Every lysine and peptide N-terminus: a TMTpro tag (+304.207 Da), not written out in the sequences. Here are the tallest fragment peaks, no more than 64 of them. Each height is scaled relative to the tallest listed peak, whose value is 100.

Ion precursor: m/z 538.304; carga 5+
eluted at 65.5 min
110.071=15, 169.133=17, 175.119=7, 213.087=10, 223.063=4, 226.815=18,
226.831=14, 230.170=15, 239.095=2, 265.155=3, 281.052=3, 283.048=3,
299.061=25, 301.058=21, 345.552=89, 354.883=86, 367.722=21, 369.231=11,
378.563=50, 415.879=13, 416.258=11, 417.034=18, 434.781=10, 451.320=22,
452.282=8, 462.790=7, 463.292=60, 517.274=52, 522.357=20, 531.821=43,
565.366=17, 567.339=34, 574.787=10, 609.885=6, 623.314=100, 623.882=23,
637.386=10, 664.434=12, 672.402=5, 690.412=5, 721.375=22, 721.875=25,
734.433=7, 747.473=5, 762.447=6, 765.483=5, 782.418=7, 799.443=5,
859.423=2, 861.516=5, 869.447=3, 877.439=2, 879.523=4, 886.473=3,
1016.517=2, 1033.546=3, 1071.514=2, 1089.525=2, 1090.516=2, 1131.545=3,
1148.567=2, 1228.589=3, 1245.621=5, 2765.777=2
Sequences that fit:
#1 MKGHALPVPDFSPEEIRR 0.99
Elemental formula: C108[13C]14H197N29[15N]4O32S
Explained intensity: 60%
Protein match: Glutathionylspermidine synthase pre-ATP-grasp-like domain-containing protein (Bd3526, Q6MHL5)
Residues: 119-136
Protein's organism: Bdellovibrio bacteriovorus
Order taken from the database: M1-K2, P13-R17
Interpreted peaks:
623.314: y10++
354.883: b4+++
463.292: b3++
517.274: y8++
378.563: b5+++
531.821: b4++
567.339: b5++
721.875: y12++ iso1
623.882: b6++
721.375: y12++
110.071: Imm-H
415.879: y10+++
416.258: b6+++
574.787: y9++
213.087: int(PD)
434.781: b2++
175.119: y1
782.418: y6-NH3
799.443: y6
1245.621: y10
672.402: b7++
869.447: y7-NH3
1228.589: y10-NH3
886.473: y7
1131.545: y9-NH3
1033.546: y8
1016.517: y8-NH3
1148.567: y9

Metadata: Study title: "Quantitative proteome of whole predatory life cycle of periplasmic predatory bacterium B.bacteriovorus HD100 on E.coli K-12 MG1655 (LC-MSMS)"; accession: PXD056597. The sample is from Bdellovibrio bacteriovorus HD100. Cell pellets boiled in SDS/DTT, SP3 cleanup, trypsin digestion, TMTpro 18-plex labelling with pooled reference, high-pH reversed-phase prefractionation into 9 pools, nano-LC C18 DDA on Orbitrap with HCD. Sample details: strain: HD100 and K-12 MG1655; material: cell pellet; genotype: wild type; medium: Ca/HEPES buffer. Enzymatic digestion was performed using trypsin. Instrument of acquisition: Orbitrap Fusion Lumos.